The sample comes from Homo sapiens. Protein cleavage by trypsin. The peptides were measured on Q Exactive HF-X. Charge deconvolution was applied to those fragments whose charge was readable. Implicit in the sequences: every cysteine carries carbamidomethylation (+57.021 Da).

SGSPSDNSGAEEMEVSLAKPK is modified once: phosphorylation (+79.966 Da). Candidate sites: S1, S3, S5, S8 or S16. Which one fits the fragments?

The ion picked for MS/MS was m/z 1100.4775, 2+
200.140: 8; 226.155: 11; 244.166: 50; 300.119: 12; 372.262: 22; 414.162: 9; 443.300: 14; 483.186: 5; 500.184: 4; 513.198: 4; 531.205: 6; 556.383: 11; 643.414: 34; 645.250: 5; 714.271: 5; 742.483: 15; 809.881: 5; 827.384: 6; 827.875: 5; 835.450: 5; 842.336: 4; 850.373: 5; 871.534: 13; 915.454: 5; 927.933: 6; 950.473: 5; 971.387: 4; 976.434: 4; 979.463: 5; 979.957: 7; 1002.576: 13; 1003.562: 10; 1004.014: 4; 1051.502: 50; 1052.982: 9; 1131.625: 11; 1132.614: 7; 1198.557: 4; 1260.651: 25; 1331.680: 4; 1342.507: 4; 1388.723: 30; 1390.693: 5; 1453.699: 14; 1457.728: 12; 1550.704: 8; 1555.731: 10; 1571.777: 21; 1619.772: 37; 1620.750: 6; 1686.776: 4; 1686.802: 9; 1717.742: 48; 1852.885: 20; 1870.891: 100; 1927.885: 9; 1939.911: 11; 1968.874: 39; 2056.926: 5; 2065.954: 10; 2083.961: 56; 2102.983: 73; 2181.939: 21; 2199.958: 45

b6 at 531.205, b7 at 645.250 and y14 at 1555.731 can be matched with the modification on S8, but not with it on S5. S8, not S3, is consistent with b6 at 531.205, y14 at 1555.731 and y18 at 1968.874. There is a fit between b6 at 531.205, y14 at 1555.731 and y18 at 1968.874 and S8, and none between b6 at 531.205, y14 at 1555.731 and y18 at 1968.874 and S1. With the modification at S8, the peptide reads SGSPSDNS[+79.9663]GAEEMEVSLAKPK.

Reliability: confident, 99%
Assigned peaks:
y2 +PK 244.166
y3 +K 372.262
y4 +A 443.300
y5 +L 556.383
y6 +S 643.414
y7 +V 742.483
y8 +E 871.534
y9 +M 1002.576
y10 +E 1131.625
y11 +E 1260.651
y12 +A 1331.680
y13 +G 1388.723
y14 +S[+79.9663] 1555.731
y18 1968.874
b6 531.205
b7 +N 645.250
y2-H2O 226.155
y14-H3PO4 1457.728
y15-H3PO4 1571.777
y16-H3PO4 1686.802
y18-H3PO4 1870.891
y18-NH3^2 976.434
y19-H3PO4^2 979.463
b6-H2O 513.198
b8-H3PO4 714.271
b10-H3PO4 842.336
b11-H3PO4 971.387
prec-H3PO4^2 1051.502
prec 2199.958
internal AK 200.140
internal PSD 300.119
internal PSDN 414.162
y19-H3PO4^2 13C 979.957